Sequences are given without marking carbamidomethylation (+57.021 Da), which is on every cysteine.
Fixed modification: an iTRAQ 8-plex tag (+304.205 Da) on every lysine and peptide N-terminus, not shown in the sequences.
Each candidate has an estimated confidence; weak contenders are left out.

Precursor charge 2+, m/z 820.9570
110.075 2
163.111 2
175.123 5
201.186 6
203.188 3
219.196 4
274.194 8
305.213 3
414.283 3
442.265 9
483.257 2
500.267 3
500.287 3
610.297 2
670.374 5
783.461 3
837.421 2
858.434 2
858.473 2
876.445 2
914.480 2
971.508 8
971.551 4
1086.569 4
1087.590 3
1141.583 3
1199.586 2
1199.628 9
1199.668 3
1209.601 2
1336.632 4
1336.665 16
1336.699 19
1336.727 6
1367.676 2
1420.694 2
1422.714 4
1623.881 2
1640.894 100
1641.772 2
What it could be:
1. HLDLMLNPEVR	near certain
Theoretical neutral mass: 1639.9023 Da; Mass error: -1.7 ppm; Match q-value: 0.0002; Observed mass: 1639.899 Da; Residues the ladder does not order: L6-N7, P8-R11
Fragment ions: a1 (414.283) | b1 (442.265) | y4-NH3 (483.257) | y4 (500.287) | b3 (670.374) | b4 (783.461) | y7 (858.434) | b5 (914.480) | y8 (971.551) | y9 (1086.569) | y10 (1199.628) | parent (1640.894)

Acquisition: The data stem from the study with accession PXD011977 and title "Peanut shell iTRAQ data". Source organism: Arachis hypogaea. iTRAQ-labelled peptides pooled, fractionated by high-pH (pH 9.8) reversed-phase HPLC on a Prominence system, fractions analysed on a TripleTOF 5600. Sample conditions: run type: fraction series; material: shell; extract: high-pH reversed-phase peptide fraction; itraq channels: mixed treatment conditions. Cleaved with trypsin. The mass spectrometer was TripleTOF 5600.